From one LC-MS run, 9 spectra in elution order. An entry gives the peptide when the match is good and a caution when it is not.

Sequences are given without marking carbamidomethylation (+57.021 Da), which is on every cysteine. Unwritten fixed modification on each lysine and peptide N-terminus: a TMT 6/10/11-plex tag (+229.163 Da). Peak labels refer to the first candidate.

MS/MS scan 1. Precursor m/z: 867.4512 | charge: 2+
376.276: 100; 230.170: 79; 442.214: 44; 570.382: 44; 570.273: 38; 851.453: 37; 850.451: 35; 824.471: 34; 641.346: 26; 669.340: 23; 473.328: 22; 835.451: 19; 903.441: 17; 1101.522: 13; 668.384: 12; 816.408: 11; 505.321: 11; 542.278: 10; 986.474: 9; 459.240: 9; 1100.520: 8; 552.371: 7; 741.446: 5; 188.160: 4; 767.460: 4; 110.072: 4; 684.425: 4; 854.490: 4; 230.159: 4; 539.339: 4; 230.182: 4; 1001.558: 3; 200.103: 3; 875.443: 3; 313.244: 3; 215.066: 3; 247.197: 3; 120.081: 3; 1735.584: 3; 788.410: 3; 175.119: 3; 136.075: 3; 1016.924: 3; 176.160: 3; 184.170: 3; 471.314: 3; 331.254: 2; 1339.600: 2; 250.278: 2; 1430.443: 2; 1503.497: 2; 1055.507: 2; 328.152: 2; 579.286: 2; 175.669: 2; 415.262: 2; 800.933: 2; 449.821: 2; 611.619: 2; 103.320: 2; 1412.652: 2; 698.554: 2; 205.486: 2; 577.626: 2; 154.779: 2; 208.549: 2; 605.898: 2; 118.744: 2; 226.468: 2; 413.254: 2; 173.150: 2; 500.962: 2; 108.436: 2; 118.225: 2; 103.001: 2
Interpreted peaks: Imm-F at 120.08 | whole tag at 230.17 | y_1 at 376.28 | b_2 at 442.21 | y_2 at 473.33 | a_3 at 542.28 | y_3-H2O at 552.37 | b_3 at 570.27 | y_3 at 570.38 | a_4 at 641.35 | b_4 at 669.34 | y_4 at 684.43 | y_5-CH4SO at 767.46 | a_5 at 788.41 | b_5 at 816.41 | precursor-CH4SO++ at 835.45 | y_6-CH4SO at 854.49 | a_6 at 875.44 | b_6 at 903.44 | b_7-CH4SO at 986.47 | y_7-CH4SO at 1001.56 | b_8-CH4SO at 1100.52
Shortlist: {"D[Dehydrated]DQVFSM[Oxidation]NPPK": "45%", "DD[Dehydrated]QVFSM[Oxidation]NPPK": "45%"}
Localization is not certain.
Source protein: Myosin-4 (Myh4, Q5SX39)

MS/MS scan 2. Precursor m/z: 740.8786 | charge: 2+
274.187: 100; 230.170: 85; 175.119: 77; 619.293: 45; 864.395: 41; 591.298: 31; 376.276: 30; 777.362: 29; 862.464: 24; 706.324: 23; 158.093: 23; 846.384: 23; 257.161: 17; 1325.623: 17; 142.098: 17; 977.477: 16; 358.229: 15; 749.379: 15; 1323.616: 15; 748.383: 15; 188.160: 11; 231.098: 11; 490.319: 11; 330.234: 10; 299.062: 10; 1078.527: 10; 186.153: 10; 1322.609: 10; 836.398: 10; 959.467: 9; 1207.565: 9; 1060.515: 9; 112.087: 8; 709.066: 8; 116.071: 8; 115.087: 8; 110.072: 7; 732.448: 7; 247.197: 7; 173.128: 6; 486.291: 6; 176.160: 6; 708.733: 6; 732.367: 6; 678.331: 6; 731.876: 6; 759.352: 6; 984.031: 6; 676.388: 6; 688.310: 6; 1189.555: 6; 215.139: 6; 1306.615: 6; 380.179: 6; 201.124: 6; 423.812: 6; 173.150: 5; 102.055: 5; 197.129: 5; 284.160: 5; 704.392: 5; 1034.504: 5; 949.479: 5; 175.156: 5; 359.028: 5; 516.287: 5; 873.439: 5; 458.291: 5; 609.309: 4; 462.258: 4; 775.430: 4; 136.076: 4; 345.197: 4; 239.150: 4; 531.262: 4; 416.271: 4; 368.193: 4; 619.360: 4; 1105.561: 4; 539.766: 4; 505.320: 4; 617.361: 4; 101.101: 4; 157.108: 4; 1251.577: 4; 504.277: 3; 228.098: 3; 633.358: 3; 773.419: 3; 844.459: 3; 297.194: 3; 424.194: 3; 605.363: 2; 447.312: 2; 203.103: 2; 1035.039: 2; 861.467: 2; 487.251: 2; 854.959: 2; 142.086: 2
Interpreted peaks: Imm-E at 102.06 | Imm-R-NH3 at 112.09 | Imm-Y at 136.08 | y_1-H2O at 157.11 | y_1-NH3 at 158.09 | internal SL-CO at 173.13 | y_1 at 175.12 | internal LT-H2O at 197.13 | internal SL at 201.12 | internal TE-CO at 203.10 | internal LT at 215.14 | whole tag at 230.17 | internal TE at 231.10 | y_2-NH3 at 257.16 | y_2 at 274.19 | b_1 at 345.20 | y_9++ at 487.25 | y_4 at 504.28 | a_3 at 591.30 | y_5 at 617.36 | b_3 at 619.29 | a_4 at 678.33 | b_4-H2O at 688.31 | y_6 at 704.39 | b_4 at 706.32 | precursor-H2O++ at 731.88 | precursor-NH3++ at 732.37 | b_5-H2O at 759.35 | y_7 at 775.43 | b_5 at 777.36 | a_6 at 836.40 | y_8-H2O at 844.46 | b_6-H2O at 846.38 | y_8 at 862.46 | b_6 at 864.40 | a_7 at 949.48 | b_7-H2O at 959.47 | b_7 at 977.48 | b_8-H2O at 1060.52 | b_8 at 1078.53 | b_9-H2O at 1189.56 | b_9 at 1207.57
Shortlist: {"DYE[Dehydrated]SASLTEVR": "40%", "D[Dehydrated]YESASLTEVR": "40%"}
Localization is not certain.
Source protein: Alpha-actinin-2 (Actn2, Q9JI91)

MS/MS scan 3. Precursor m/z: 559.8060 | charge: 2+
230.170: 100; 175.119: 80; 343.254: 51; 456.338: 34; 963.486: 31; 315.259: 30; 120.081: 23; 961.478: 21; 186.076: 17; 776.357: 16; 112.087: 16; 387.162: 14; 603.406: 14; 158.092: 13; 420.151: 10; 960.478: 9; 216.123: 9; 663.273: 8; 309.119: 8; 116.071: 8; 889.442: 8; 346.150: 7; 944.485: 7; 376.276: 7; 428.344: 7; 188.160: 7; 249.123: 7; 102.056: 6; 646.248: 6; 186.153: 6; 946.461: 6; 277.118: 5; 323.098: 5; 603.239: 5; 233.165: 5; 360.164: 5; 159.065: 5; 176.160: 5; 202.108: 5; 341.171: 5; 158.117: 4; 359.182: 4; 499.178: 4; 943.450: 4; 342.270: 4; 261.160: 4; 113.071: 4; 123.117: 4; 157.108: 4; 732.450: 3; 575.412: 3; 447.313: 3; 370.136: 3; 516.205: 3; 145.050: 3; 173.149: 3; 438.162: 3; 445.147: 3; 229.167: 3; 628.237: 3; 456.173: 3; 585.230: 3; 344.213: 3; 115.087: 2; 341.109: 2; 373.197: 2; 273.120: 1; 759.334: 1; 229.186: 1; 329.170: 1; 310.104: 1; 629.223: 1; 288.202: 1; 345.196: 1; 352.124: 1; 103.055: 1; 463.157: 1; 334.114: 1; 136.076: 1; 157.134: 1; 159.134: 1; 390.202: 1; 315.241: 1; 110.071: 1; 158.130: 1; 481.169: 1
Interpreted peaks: Imm-E at 102.06 | Imm-R-NH3 at 112.09 | Imm-F at 120.08 | y_1-H2O at 157.11 | y_1-NH3 at 158.09 | y_1 at 175.12 | whole tag at 230.17 | internal IF-CO at 233.17 | internal FE-CO at 249.12 | internal IF at 261.16 | y_2-NH3 at 273.12 | internal FE at 277.12 | a_1 at 315.26 | b_1 at 343.25 | y_3-NH3 at 370.14 | y_3 at 387.16 | internal IFE at 390.20 | a_2 at 428.34 | b_2 at 456.34 | y_4-NH3 at 499.18 | y_4 at 516.21 | a_3 at 575.41 | b_3 at 603.41 | y_5-NH3 at 646.25 | y_5 at 663.27 | b_4 at 732.45 | y_6-NH3 at 759.33 | y_6 at 776.36 | b_6 at 944.49
Shortlist: {"IIFED[Dehydrated]DR": "85%"}
Elemental formula: C48[13C]4H80N11[15N]O15 | Precursor mass error: +0.3 ppm | Source protein: Adenosine 5'-monophosphoramidase HINT1 (Hint1, P70349)

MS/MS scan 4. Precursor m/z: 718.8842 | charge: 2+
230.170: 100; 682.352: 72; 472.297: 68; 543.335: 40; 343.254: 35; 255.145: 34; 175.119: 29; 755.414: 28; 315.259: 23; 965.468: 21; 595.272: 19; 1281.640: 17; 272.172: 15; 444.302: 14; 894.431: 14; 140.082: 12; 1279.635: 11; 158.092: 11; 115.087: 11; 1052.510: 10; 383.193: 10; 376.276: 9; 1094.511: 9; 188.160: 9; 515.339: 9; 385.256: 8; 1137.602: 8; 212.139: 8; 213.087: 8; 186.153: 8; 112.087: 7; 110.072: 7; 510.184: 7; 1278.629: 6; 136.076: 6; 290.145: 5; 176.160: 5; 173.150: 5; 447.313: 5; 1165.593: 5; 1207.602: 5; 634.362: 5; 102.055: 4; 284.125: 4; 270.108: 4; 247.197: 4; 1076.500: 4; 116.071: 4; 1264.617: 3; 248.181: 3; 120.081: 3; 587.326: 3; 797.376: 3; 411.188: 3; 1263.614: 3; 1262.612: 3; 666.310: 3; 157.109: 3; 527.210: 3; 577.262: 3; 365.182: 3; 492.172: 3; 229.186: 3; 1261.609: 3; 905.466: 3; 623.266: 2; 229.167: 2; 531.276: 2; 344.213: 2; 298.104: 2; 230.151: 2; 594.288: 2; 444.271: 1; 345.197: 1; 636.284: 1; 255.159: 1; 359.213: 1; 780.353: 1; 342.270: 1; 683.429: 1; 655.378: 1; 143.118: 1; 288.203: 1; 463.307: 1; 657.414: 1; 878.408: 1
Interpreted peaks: Imm-E at 102.06 | Imm-R-NH3 at 112.09 | y_1-H2O at 157.11 | y_1-NH3 at 158.09 | y_1 at 175.12 | internal PD at 213.09 | whole tag at 230.17 | y_2-NH3 at 255.15 | y_2 at 272.17 | internal APD at 284.13 | internal AD[Dehydrated]E at 298.10 | a_1 at 315.26 | b_1 at 343.25 | y_3 at 385.26 | internal AD[Dehydrated]EL at 411.19 | a_2 at 444.30 | b_2 at 472.30 | internal PDAD[Dehydrated]E at 510.18 | a_3 at 515.34 | b_3 at 543.34 | y_5-NH3 at 594.29 | internal PDAD[Dehydrated]EL at 623.27 | y_6 at 682.35 | b_5 at 755.41 | y_7-NH3 at 780.35 | y_7 at 797.38 | y_8 at 894.43 | y_9 at 965.47 | b_8 at 1052.51 | y_10-H2O at 1076.50 | y_10 at 1094.51 | a_9 at 1137.60 | b_9 at 1165.59
Shortlist: {"LEAPDAD[Dehydrated]ELPR": "80%", "LEAPDADE[Dehydrated]LPR": "10%"}
Localization is not certain.
Source protein: Aconitate hydratase, mitochondrial (Aco2, Q99KI0)

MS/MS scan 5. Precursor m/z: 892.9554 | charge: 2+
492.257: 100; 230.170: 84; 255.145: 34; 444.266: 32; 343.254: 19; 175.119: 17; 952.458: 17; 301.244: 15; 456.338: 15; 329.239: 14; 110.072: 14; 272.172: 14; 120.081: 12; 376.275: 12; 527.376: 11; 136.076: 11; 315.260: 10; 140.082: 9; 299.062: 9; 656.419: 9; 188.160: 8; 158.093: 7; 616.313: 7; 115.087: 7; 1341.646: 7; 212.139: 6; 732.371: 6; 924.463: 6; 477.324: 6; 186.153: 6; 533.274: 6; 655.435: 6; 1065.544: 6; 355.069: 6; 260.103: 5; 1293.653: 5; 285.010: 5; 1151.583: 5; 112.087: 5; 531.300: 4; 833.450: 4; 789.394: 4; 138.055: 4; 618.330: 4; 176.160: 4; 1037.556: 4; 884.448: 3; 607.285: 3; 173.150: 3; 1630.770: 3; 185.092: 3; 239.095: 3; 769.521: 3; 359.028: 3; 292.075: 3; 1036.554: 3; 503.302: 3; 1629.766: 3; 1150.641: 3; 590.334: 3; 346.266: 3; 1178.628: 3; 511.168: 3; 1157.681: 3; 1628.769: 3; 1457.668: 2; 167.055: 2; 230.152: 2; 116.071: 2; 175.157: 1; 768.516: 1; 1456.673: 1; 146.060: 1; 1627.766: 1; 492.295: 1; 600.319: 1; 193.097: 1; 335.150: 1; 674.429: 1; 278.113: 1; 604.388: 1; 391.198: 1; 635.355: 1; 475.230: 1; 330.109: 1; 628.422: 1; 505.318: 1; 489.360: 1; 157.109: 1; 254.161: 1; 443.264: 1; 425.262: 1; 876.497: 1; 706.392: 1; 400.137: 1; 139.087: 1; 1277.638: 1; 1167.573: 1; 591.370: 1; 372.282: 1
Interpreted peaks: nothing assigned
Shortlist: not identified

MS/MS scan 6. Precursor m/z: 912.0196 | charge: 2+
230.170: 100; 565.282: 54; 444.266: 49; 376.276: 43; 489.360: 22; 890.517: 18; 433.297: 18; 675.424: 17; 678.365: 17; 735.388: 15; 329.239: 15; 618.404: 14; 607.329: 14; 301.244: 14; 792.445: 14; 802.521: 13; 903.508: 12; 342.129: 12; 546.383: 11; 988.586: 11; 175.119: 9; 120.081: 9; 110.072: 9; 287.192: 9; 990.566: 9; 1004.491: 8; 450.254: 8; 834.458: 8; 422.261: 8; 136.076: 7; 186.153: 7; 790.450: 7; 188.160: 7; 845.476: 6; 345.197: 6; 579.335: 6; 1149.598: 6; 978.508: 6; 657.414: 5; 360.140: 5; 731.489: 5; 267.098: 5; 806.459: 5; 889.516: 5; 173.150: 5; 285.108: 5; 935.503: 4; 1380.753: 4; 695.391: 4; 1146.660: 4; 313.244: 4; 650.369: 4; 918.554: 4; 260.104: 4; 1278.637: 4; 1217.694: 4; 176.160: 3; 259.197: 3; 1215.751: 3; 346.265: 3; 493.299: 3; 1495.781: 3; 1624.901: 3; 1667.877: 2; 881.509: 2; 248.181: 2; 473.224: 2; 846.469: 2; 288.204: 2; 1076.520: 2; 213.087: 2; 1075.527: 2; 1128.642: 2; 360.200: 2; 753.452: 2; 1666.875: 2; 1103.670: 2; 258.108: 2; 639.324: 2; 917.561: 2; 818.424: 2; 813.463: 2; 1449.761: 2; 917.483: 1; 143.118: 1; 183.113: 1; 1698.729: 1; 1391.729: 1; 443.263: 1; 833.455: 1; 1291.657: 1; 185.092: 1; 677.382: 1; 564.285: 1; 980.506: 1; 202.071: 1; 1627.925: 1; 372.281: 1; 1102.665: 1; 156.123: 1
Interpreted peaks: Imm-Y at 136.08 | whole tag at 230.17 | internal ADA at 258.11 | a_1 at 259.20 | b_1 at 287.19 | y_1 at 376.28 | a_2 at 422.26 | b_2 at 450.25 | y_2 at 489.36 | b_3 at 565.28 | y_3 at 618.40 | a_4 at 650.37 | b_4 at 678.37 | y_4 at 731.49 | y_5 at 802.52 | b_5 at 834.46 | y_6 at 917.56 | y_7 at 988.59
Shortlist: {"GYDLRADAIEIK isolated at M+1": "90%"}
Elemental formula: C76[13C]8H138N18[15N]2O24 | Source protein: Nebulin (Neb, A0A571BF58)

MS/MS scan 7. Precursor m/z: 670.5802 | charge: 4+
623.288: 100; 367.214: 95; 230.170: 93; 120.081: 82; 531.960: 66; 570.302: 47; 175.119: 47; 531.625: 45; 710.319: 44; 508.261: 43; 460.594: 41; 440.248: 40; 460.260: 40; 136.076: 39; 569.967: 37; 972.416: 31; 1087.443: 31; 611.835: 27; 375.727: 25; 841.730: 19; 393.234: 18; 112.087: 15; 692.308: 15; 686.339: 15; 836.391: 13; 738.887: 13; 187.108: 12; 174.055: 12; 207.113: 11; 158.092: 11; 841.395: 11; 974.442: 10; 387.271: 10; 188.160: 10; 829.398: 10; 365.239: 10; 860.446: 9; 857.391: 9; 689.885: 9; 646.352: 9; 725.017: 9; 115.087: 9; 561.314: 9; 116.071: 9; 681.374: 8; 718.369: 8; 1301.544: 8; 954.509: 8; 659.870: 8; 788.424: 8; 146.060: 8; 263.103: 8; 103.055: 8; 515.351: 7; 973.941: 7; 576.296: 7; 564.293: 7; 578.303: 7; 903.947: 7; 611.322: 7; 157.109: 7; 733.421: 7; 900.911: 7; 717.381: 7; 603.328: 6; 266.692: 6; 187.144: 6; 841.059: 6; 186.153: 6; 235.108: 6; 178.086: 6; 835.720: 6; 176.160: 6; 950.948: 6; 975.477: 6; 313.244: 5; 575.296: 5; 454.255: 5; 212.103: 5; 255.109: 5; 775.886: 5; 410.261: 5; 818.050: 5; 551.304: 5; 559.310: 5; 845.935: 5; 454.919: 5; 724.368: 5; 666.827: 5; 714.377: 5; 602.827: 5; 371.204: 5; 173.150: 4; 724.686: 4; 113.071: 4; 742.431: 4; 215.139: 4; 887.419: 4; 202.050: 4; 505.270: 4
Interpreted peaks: Imm-R-NH3 at 112.09 | Imm-F at 120.08 | Imm-Y at 136.08 | y_1-H2O at 157.11 | y_1-NH3 at 158.09 | y_1 at 175.12 | internal TL-CO at 187.14 | internal SF-CO at 207.11 | internal TL at 215.14 | whole tag at 230.17 | internal SF at 235.11 | internal FD at 263.10 | y_2++ at 266.69 | a_1 at 365.24 | y_3-NH3++ at 367.21 | internal VDR at 371.20 | y_3++ at 375.73 | b_1 at 393.23 | y_4++ at 440.25 | y_8+++ at 460.26 | y_8+++ M+1 at 460.59 | b_2 at 508.26 | y_2-NH3 at 515.35 | y_10+++ at 531.63 | y_10+++ M+1 at 531.96 | y_6++ at 561.31 | y_11+++ at 569.97 | y_11+++ M+1 at 570.30 | y_7-H2O++ at 602.83 | y_7-NH3++ at 603.33 | y_7++ at 611.84 | b_3 at 623.29 | y_8-NH3++ at 681.37 | y_14+++ at 686.34 | y_8++ at 689.89 | b_4-H2O at 692.31 | b_4 at 710.32 | y_15+++ at 724.69 | y_15+++ M+1 at 725.02 | y_3-NH3 at 733.42 | y_9-NH3++ at 738.89 | y_10-NH3++ at 788.42 | a_5 at 829.40 | b_12++ at 836.39 | y_11-NH3++ at 845.94 | b_5 at 857.39 | b_13++ at 900.91 | b_6 at 972.42 | b_7 at 1087.44 | b_9 at 1301.54
Shortlist: {"YDDSFDDVDRTLEEW[Dioxidation]KR": "90%"}
Elemental formula: C111[13C]8H177N27[15N]2O41 | Precursor mass error: +1.9 ppm | Source protein: Mitogen-activated protein kinase 12 (Mapk12, O08911)

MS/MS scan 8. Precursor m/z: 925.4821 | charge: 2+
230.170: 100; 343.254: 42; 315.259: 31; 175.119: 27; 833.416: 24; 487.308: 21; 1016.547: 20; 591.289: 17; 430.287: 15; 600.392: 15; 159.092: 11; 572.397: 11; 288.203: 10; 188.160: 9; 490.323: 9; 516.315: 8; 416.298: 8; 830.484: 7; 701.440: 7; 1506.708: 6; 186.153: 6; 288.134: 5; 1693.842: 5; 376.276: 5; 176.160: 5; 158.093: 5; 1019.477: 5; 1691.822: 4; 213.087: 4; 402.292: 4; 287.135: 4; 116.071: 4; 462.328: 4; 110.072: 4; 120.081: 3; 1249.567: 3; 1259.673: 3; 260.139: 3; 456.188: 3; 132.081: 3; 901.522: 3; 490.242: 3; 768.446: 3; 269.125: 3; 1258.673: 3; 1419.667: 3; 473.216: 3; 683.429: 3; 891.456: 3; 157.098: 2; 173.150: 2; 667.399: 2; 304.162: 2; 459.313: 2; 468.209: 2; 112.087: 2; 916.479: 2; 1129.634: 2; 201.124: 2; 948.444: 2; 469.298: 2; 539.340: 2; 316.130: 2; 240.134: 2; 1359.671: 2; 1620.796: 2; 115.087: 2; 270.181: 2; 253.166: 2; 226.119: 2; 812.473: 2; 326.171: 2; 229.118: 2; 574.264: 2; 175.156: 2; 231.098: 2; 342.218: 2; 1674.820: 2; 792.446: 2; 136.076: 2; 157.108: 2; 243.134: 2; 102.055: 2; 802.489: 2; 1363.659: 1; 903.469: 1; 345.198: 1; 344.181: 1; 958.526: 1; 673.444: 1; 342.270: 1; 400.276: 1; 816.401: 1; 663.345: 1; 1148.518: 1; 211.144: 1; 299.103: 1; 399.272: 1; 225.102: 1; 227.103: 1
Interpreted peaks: Imm-E at 102.06 | Imm-R-NH3 at 112.09 | y_1-H2O at 157.11 | y_1-NH3 at 158.09 | Imm-W at 159.09 | y_1 at 175.12 | internal DL-CO at 201.12 | internal TE-H2O at 213.09 | internal DL at 229.12 | whole tag at 230.17 | internal TE at 231.10 | internal LE at 243.13 | internal TW-CO at 260.14 | y_2-NH3 at 287.14 | internal TW at 288.13 | y_2 at 304.16 | a_1 at 315.26 | internal WE at 316.13 | internal ITE-H2O at 326.17 | b_1 at 343.25 | internal ITE at 344.18 | a_2 at 402.29 | b_2 at 430.29 | a_3 at 459.31 | b_3-H2O at 469.30 | y_3-NH3 at 473.22 | b_3 at 487.31 | y_3 at 490.24 | a_4 at 572.40 | y_4-NH3 at 574.26 | y_4 at 591.29 | b_4 at 600.39 | a_5 at 673.44 | b_5-H2O at 683.43 | b_5 at 701.44 | a_6 at 802.49 | b_6-H2O at 812.47 | b_6 at 830.48 | y_6 at 833.42 | b_7 at 901.52 | y_7 at 948.44 | b_8 at 1016.55 | y_8 at 1019.48 | b_9 at 1129.63 | y_9 at 1148.52 | y_10 at 1249.57 | b_10 at 1258.67 | b_10 M+1 at 1259.67 | y_12 at 1419.67 | y_13 at 1506.71
Shortlist: {"LSGITEADLETWER isolated at M+1": "99%"}
Elemental formula: C78[13C]4H130N19[15N]O28 | Source protein: LIM and calponin homology domains 1 (Limch1, A0A571BG24)

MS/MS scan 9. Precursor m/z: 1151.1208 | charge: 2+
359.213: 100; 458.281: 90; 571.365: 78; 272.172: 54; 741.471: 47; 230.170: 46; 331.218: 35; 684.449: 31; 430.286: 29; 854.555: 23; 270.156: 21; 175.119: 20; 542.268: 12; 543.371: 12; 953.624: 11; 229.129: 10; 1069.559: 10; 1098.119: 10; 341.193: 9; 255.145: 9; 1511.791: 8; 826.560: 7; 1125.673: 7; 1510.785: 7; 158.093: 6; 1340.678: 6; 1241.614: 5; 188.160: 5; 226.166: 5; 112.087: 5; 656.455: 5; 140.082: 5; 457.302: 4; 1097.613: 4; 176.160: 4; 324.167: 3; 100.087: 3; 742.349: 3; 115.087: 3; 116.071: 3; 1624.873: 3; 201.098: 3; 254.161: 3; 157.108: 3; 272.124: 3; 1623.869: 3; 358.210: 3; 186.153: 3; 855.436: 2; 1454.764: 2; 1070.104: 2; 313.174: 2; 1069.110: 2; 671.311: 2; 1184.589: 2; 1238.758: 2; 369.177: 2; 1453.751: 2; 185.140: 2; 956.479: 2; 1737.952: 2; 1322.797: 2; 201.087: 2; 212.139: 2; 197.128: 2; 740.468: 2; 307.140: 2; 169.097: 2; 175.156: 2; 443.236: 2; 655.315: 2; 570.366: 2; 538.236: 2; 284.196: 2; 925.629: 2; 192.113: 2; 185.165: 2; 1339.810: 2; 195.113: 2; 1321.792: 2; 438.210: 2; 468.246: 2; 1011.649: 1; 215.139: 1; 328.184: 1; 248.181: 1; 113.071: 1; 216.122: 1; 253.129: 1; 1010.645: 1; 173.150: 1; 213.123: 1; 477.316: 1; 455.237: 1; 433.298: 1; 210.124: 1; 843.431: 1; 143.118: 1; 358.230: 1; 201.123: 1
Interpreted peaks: nothing assigned
Shortlist: no confident match

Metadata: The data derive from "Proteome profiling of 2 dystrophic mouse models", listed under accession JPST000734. Organism: Mus musculus. Recorded for this sample: strain: C57BL/6 background; material: tibialis anterior muscle; health: mixed: healthy and Duchenne muscular dystrophy models; time: 80 weeks of age; multiplexed genotypes: wild type, mdx, mdx52 (3 mice each); fraction: IEF fraction 20. Digestion: trypsin. Instrument: Q Exactive (fragmentation by HCD).